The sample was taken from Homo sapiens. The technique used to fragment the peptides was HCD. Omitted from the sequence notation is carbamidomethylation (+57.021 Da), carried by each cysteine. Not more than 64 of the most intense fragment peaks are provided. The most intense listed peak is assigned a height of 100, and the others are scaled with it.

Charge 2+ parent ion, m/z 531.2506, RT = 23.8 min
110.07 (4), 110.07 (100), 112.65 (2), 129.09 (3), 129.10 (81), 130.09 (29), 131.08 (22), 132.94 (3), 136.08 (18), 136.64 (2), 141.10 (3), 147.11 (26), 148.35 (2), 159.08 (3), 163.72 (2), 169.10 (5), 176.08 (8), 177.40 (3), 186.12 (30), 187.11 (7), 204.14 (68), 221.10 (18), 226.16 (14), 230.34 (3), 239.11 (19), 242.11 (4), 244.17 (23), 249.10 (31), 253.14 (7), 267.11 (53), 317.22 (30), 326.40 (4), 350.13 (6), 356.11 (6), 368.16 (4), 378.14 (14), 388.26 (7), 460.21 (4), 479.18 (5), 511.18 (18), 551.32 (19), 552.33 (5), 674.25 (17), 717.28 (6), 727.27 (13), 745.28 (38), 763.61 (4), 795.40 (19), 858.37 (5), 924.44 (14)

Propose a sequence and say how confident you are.
HEEDYALGK
ID confidence: 0.99
Other candidates: none in contention

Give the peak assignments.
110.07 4 ?
110.07 100 immonium H
112.65 2 ?
129.09 3 ?
129.10 81 y1-H2O
130.09 29 y1-NH3
131.08 22 ?
132.94 3 ?
136.08 18 immonium Y
136.64 2 ?
141.10 3 ?
147.11 26 y1
148.35 2 ?
159.08 3 ?
163.72 2 ?
169.10 5 ?
176.08 8 ?
177.40 3 ?
186.12 30 y2-H2O
187.11 7 y2-NH3
204.14 68 y2
221.10 18 ?
226.16 14 ?
230.34 3 ?
239.11 19 a2
242.11 4 ?
244.17 23 ?
249.10 31 b2-H2O
253.14 7 ?
267.11 53 b2
317.22 30 y3
326.40 4 ?
350.13 6 internal DYA
356.11 6 ?
368.16 4 a3
378.14 14 b3-H2O
388.26 7 y4
460.21 4 ?
479.18 5 internal EDYA
511.18 18 b4
551.32 19 y5
552.33 5 ?
674.25 17 b5
717.28 6 ?
727.27 13 b6-H2O
745.28 38 b6
763.61 4 ?
795.40 19 y7
858.37 5 b7
924.44 14 y8